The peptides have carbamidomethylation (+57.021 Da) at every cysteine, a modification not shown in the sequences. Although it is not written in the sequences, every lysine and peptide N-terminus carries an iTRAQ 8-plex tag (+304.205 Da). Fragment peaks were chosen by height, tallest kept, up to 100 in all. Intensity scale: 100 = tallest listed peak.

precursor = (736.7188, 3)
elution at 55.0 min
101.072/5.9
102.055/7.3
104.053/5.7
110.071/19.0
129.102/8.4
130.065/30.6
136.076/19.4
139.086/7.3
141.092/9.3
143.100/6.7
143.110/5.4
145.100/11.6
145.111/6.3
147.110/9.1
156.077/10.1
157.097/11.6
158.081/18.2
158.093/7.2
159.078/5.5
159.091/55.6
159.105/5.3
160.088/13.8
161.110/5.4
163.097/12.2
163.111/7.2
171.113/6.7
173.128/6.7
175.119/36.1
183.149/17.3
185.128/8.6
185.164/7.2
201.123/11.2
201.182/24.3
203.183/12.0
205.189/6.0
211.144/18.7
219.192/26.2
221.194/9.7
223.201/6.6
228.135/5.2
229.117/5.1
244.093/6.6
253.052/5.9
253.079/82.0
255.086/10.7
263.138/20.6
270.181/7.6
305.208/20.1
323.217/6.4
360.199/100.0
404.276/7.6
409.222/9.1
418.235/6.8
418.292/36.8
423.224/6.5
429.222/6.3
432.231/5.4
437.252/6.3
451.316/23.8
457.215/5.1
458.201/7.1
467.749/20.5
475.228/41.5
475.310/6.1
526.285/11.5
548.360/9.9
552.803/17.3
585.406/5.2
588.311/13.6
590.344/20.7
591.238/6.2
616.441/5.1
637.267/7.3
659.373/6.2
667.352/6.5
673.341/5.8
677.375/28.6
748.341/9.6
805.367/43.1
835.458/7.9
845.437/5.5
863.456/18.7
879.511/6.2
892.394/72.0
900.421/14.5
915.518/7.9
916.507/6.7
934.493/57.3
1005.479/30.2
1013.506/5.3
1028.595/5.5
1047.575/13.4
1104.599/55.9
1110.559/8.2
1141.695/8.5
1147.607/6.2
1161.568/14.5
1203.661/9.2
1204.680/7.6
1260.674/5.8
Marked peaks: y1 at 175.119; y3 at 360.199; y4 at 475.228; y5 at 588.311; y6 at 748.341; y7 at 805.367; y8 at 892.394; y9 at 1005.479; y11 at 1161.568; y13^2+ at 673.341; b1 at 418.292; b3 at 590.344; b4 at 677.375; b5 at 863.456; b6 at 934.493; b7 at 1047.575; b8 at 1104.599; b9 at 1203.661; y1-NH3 at 158.093; y4-H2O at 457.215; y4-NH3 at 458.201; b4-H2O at 659.373; b5-H2O at 845.437; a5 at 835.458; GV-CO internal at 129.102; GV internal at 157.097; LG internal at 171.113; LS-CO internal at 173.128; AL internal at 185.128; LS internal at 201.123; IN(deam) internal at 229.117; LGV internal at 270.181; immonium Q at 101.072; immonium W at 159.091
Leading candidate: LGDSWALGVLSGCIN(deam)GQR (99%)
PTMs: deamidation on N15
Theoretical neutral mass: 2207.1312 Da
Precursor error: +1.5 ppm
Bond coverage: 15 of 17
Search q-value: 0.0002
Protein match: Ankyrin repeat and MYND domain-containing protein 2 (C7M84_011494, A0A3R7MKZ4)
Organism: Penaeus vannamei
Observed mass: 2207.135 Da

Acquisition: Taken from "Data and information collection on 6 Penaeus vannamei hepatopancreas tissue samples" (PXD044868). Taxonomy: Penaeus vannamei. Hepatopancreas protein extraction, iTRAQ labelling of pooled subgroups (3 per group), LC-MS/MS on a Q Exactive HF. Sample details: material: hepatopancreas; treatment: white spot syndrome virus infection; time: 12 h post infection. The protease here was trypsin. MS/MS acquired on Q Exactive HF.